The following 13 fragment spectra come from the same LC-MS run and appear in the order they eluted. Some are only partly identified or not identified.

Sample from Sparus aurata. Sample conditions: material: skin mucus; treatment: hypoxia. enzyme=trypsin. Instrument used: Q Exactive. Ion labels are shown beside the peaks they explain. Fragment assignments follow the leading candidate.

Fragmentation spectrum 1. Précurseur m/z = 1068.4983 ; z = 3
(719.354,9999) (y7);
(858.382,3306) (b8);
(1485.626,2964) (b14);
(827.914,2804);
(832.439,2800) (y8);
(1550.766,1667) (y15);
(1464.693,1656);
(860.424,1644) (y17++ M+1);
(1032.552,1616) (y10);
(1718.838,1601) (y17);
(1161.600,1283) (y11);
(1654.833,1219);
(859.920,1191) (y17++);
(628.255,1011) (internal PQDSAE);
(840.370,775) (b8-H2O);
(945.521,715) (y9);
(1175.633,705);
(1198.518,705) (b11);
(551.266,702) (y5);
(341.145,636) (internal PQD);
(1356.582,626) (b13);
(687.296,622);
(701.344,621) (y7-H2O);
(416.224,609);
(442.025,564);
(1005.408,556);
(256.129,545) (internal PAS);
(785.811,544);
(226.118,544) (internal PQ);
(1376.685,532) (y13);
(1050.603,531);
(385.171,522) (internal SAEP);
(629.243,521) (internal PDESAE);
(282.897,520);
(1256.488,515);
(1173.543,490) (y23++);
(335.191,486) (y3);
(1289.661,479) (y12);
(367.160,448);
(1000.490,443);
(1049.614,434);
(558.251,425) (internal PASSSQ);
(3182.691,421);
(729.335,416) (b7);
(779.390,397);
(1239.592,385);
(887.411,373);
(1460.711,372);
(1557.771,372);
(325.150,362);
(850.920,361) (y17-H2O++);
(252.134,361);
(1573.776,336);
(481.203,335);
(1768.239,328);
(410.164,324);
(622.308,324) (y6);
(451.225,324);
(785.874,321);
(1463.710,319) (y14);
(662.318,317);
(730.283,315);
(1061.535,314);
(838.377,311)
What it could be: {"KTPDESAEPQDSAEPASSSQESLLPATDTSK": "moderate"}

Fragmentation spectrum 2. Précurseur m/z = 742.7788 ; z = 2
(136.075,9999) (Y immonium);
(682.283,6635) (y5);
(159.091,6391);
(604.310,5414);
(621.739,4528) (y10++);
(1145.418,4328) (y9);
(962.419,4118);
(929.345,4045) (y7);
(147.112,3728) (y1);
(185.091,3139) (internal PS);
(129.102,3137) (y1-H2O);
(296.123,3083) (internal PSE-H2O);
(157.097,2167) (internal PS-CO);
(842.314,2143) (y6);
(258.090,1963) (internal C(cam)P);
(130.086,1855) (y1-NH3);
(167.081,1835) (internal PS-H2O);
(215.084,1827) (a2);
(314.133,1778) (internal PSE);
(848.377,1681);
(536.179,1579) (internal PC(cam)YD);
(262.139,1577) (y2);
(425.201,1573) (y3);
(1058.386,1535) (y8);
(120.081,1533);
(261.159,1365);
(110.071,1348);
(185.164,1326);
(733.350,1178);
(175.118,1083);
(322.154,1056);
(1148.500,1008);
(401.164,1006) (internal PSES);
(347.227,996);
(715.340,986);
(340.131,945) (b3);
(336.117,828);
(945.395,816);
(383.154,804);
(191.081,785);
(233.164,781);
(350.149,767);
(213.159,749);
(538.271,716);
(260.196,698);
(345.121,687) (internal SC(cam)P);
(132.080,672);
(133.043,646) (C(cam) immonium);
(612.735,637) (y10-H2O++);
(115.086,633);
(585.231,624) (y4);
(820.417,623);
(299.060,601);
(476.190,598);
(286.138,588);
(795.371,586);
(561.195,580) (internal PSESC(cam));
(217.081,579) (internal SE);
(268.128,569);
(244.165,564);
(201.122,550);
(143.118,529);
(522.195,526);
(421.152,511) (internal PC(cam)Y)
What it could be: {"C(pyrocam)VPSESC(cam)PC(cam)YDK": "moderate"}

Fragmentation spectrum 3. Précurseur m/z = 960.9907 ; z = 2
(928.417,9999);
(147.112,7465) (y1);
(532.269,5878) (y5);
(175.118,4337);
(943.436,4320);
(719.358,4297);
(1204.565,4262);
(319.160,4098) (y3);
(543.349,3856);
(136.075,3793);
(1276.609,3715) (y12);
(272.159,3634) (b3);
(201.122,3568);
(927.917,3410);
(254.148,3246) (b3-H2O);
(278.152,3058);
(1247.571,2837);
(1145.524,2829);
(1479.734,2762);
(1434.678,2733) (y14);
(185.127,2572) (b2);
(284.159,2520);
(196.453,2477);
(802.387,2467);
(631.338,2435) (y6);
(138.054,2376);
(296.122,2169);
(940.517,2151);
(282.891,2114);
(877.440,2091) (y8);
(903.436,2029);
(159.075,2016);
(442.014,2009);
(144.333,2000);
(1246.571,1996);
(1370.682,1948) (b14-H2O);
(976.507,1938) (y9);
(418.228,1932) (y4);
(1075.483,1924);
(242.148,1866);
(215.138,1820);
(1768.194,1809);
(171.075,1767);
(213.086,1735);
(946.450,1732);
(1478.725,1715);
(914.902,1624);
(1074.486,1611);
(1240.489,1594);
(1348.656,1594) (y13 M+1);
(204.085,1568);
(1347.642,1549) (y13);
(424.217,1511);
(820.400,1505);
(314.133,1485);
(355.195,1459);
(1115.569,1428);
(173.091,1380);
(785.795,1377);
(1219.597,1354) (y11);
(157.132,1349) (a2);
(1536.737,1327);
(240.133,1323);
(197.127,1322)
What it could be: {"IASLTSAGNEVM(ox)VVNVGDK picked at isotope +1": "very strong"}
Chemical formula: C80H138N22O30S
Calculated monoisotopic mass: 1918.9670 Da
Cleavages seen: 13 of 18

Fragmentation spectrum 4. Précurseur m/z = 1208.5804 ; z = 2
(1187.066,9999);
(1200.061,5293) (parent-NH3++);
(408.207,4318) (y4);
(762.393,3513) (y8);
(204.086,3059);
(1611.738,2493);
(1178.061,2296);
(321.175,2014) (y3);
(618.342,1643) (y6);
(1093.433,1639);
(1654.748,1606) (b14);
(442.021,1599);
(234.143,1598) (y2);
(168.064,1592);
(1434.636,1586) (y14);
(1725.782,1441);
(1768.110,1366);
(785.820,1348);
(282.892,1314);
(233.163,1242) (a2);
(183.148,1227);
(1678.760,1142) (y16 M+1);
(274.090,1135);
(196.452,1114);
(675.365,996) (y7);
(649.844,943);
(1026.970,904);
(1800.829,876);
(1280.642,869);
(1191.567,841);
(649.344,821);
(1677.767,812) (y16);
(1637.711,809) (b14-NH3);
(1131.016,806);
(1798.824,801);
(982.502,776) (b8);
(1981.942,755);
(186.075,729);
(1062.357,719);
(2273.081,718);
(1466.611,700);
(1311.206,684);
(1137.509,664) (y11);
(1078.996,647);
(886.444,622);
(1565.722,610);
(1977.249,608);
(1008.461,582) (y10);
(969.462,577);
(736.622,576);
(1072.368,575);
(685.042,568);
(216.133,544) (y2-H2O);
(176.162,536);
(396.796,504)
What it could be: {"IFSSFR(cit)SRPAEEMDSGPISSSK": "weak", "IFSSFRSR(cit)PAEEMDSGPISSSK": "very weak"}
The doubt is over which residue is modified.

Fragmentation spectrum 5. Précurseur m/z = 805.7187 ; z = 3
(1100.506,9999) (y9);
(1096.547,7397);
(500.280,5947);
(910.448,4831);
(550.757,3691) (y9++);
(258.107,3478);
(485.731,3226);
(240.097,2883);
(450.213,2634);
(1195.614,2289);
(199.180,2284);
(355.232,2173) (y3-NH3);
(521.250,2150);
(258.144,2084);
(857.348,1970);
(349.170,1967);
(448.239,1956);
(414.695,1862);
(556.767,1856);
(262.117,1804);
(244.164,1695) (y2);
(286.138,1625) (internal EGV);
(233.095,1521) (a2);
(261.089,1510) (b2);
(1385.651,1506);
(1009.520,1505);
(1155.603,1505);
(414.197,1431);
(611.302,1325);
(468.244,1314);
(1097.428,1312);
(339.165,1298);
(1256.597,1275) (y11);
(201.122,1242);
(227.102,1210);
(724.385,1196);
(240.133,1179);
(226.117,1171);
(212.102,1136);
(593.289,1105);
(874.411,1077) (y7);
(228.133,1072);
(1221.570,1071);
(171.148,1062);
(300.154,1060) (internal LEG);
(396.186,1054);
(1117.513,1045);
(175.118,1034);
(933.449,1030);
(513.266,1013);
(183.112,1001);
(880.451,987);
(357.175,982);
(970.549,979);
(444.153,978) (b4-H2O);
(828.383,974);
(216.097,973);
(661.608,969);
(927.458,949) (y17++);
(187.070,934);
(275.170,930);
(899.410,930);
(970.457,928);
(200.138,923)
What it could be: {"MENSVLGNALEGVPEEDEEKPK picked at isotope +1": "strong"}
Chemical formula: C101H164N26O40S
Calculated monoisotopic mass: 2413.1319 Da
Cleavages seen: 6 of 21

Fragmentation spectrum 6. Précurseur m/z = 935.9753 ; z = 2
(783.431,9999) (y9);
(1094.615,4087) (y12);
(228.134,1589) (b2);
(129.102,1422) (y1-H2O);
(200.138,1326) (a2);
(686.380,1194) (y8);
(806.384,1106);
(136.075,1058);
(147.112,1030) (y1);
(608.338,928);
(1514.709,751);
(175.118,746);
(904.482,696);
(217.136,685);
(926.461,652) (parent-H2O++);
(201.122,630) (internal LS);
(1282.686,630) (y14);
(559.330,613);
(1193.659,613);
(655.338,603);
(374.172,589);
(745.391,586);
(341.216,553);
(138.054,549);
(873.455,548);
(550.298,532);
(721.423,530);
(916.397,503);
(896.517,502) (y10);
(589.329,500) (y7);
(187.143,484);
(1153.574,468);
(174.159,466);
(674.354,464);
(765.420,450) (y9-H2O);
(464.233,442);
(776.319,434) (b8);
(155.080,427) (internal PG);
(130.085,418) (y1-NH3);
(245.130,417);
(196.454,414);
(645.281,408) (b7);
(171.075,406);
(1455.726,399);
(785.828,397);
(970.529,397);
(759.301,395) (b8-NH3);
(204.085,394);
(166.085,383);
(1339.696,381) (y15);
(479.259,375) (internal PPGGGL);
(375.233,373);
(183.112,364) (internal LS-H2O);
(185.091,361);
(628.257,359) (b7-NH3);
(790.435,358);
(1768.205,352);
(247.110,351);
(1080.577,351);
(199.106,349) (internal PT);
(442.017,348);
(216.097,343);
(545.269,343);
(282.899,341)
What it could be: {"NLSTDGGMPTLPPGGGLASK picked at isotope +1": "strong"}
Chemical formula: C79H132N22O28S
Calculated monoisotopic mass: 1868.9302 Da
Cleavages seen: 10 of 19

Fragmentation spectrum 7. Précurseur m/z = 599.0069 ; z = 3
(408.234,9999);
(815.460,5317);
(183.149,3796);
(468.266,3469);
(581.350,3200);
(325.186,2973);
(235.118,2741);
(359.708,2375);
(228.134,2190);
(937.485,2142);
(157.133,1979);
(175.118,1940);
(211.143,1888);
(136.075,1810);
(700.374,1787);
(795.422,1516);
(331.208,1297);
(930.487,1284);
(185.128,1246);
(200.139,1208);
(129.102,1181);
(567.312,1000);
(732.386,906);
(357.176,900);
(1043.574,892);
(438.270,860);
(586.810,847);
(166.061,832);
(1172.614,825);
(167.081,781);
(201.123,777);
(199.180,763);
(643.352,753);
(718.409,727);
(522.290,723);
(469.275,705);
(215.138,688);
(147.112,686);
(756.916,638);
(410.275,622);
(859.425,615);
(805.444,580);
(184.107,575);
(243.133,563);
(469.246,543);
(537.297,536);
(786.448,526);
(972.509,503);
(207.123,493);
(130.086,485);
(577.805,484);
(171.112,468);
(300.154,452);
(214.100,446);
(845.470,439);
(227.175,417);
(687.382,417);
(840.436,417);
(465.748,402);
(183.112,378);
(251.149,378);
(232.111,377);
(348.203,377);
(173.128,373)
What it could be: none found

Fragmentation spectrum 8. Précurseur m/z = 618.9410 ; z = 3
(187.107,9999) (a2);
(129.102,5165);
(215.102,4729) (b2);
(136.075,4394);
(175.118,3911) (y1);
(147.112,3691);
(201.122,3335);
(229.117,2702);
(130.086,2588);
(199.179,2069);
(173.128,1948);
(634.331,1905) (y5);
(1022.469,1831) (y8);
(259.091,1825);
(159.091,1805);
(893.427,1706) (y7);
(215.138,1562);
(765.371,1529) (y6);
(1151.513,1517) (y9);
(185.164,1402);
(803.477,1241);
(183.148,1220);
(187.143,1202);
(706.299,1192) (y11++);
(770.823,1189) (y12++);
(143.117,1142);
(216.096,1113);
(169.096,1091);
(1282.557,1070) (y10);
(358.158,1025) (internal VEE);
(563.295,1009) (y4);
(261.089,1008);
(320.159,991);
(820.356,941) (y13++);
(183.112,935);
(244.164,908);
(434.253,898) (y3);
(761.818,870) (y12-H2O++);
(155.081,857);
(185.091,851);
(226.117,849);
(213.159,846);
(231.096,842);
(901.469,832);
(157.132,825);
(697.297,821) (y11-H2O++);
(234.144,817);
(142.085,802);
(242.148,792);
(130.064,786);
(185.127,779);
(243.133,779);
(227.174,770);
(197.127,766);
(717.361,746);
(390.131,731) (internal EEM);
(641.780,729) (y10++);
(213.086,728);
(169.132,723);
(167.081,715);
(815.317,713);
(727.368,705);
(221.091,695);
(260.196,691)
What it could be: {"DVVEEMEEQMAEMKR picked at isotope +1": "very strong"}
Chemical formula: C74H124N20O29S3
Calculated monoisotopic mass: 1852.8005 Da
Cleavages seen: 12 of 14

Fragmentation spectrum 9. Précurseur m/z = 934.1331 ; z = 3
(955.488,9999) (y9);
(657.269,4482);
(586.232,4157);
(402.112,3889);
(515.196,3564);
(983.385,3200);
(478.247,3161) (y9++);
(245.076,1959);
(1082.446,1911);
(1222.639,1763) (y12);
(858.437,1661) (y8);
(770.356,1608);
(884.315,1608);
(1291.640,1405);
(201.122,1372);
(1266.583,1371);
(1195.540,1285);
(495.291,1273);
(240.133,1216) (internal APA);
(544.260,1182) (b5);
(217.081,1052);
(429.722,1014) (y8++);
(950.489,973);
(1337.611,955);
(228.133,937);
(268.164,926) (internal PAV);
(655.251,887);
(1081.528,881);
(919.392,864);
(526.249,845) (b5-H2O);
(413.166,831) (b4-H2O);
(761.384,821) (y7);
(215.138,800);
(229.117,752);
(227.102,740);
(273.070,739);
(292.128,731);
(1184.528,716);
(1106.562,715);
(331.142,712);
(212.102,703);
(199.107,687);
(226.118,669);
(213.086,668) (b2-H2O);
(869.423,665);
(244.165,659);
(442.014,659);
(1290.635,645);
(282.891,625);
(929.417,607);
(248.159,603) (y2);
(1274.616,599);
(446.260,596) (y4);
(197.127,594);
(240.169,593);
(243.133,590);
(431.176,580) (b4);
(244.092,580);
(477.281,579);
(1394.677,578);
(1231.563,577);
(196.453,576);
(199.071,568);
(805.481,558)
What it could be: {"ETEALLQSM(ox)GITSEAPAVPPPMSPTTK picked at isotope +1": "strong"}
Chemical formula: C120H199N29O43S2
Calculated monoisotopic mass: 2798.3718 Da
Cleavages seen: 8 of 26

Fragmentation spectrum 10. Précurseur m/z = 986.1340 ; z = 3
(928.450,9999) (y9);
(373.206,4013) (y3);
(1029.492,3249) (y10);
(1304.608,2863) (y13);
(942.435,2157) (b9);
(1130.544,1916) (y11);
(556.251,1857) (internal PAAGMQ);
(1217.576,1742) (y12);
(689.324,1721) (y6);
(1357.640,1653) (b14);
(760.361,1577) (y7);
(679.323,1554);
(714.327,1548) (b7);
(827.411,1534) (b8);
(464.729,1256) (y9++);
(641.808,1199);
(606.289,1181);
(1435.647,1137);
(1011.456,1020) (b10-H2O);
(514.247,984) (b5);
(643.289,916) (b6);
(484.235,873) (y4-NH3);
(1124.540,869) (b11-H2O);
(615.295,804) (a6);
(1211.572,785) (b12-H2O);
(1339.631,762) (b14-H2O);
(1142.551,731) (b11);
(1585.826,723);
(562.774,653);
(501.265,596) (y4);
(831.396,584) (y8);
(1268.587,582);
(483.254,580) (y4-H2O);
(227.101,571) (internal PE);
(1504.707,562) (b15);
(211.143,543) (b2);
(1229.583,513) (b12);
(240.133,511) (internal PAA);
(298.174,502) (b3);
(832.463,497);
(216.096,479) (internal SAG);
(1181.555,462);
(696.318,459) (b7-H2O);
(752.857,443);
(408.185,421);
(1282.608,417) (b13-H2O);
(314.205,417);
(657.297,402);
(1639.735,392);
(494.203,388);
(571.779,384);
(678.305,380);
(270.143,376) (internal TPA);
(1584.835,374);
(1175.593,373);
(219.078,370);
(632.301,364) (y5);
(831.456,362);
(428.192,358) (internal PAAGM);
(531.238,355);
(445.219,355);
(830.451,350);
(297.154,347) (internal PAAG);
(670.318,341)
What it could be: {"PLSTDEALDSLSAGFM(ox)SSTTPAAGMQPEK picked at isotope +1": "strong"}
Chemical formula: C124H199N31O48S2
Calculated monoisotopic mass: 2954.3525 Da
Cleavages seen: 22 of 28

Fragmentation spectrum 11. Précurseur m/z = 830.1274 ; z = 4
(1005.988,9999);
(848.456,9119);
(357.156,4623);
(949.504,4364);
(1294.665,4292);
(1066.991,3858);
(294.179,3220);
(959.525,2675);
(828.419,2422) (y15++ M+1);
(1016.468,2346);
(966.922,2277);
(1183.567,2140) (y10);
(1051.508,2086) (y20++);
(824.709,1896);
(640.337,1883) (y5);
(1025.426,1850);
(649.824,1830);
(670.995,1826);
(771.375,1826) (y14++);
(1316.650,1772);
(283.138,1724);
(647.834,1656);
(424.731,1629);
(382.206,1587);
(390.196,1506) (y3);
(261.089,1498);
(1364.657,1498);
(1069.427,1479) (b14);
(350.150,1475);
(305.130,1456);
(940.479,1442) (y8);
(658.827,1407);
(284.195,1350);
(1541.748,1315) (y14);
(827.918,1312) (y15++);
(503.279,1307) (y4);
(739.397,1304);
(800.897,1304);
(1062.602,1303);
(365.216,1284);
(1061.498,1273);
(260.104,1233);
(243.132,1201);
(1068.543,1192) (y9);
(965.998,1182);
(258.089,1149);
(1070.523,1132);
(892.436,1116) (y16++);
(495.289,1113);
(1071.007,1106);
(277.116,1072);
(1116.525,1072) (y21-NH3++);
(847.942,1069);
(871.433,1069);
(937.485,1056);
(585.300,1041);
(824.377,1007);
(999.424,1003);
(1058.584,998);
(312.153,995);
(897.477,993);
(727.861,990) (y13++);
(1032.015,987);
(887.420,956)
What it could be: {"SGFGGGSGFGGGSGFGGGFELSSALDQSNVHLNEK": "strong"}
Chemical formula: C143H209N41O51
Calculated monoisotopic mass: 3316.5021 Da
Cleavages seen: 12 of 34

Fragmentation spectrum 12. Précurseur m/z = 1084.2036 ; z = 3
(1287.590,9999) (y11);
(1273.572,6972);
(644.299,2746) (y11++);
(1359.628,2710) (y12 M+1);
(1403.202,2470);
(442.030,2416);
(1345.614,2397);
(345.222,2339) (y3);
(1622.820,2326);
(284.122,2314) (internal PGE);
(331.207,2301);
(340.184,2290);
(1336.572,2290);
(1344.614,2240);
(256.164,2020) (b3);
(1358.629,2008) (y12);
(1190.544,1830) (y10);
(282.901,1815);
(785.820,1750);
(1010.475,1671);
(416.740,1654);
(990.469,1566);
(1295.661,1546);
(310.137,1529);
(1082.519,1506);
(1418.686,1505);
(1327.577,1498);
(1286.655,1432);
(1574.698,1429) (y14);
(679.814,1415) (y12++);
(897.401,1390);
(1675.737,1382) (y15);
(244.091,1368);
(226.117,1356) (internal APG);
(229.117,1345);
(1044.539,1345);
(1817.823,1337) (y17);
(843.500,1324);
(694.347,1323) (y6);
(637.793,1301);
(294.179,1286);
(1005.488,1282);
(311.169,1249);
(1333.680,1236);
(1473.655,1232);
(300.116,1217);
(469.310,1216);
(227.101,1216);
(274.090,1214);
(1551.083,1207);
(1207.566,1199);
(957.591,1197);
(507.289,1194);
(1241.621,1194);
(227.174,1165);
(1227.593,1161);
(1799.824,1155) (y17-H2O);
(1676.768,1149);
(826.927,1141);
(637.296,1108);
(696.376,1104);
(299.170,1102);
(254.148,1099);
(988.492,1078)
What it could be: {"ALALGASTVM(ox)MGSLLAATSEAPGEYFFSDGIR picked at isotope +1": "weak", "ALALGASTVMM(ox)GSLLAATSEAPGEYFFSDGIR picked at isotope +1": "very weak"}
The doubt is over which residue is modified.

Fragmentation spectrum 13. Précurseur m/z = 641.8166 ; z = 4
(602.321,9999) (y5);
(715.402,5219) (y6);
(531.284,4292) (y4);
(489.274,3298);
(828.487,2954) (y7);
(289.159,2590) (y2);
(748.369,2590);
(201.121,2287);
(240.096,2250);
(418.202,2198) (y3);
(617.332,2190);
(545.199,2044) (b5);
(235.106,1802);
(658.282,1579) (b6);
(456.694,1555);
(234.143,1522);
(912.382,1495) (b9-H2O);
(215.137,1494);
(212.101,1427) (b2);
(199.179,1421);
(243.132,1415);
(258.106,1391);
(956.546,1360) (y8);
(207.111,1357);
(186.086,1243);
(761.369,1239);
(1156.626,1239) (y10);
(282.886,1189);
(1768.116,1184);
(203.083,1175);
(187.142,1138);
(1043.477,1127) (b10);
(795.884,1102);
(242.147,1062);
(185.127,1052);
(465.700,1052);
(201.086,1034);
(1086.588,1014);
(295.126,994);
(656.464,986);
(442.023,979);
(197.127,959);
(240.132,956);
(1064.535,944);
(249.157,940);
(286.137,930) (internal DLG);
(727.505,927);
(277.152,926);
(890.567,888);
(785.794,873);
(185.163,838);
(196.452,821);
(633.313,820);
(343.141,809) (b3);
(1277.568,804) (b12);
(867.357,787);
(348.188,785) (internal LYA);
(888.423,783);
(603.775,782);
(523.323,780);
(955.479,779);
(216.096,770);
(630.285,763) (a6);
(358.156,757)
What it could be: {"PNMSDLGQSLYAMAEQLIALENR": "very strong"}
Chemical formula: C109H178N30O37S2
Calculated monoisotopic mass: 2563.2411 Da
Cleavages seen: 14 of 22